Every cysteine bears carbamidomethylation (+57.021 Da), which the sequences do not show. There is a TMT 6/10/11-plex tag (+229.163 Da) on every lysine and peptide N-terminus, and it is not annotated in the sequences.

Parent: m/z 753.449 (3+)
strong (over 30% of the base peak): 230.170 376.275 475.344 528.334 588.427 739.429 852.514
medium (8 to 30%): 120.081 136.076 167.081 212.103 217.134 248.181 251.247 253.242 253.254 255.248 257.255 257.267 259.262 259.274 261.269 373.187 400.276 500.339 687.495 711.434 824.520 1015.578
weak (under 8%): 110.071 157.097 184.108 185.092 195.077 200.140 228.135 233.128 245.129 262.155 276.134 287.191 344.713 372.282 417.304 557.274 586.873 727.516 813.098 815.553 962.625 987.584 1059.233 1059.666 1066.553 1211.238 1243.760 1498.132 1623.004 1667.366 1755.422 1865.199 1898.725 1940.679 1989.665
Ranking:
1) GLQPNIYPSPFQVLVK (high)
Modifications: only the fixed ones
Share of listed intensity explained: 68%
Bond coverage: 13 of 15
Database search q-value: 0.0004
Protein: Cytochrome b561 domain-containing protein (MGAL_10B082362, A0A8B6HJA5)
Location: 52-67
Organism: Mytilus galloprovincialis
Observed mass: 2257.325 Da
Order not fixed by the main ion series: P4-N5, P8-S9
Annotated peaks: immonium F (120.081), immonium Y (136.076), internal-PS-CO (157.097), internal-PS-H2O (167.081), internal-PN-CO (184.108), internal-PS (185.092), internal-NI-CO (200.140), internal-PN (212.103), internal-PF-CO (217.134), internal-NI (228.135), whole tag (230.170), internal-PF (245.129), internal-FQ (276.134), b1 (287.191), a2 (372.282), internal-PFQ (373.187), y1 (376.275), b2 (400.276), y2 (475.344), a3 (500.339), b3 (528.334), internal-PSPFQ (557.274), y3 (588.427), y4 (687.495), a5 (711.434), b5 (739.429), y5 (815.553), a6 (824.520), b6 (852.514), y6 (962.625), a7 (987.584), b7 (1015.578), y7 (1059.666), y9 (1243.760)

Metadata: The sample analysed here came from Mytilus galloprovincialis. Proteins were subjected to digestion with trypsin. Mass spectrometer: LTQ Orbitrap Elite.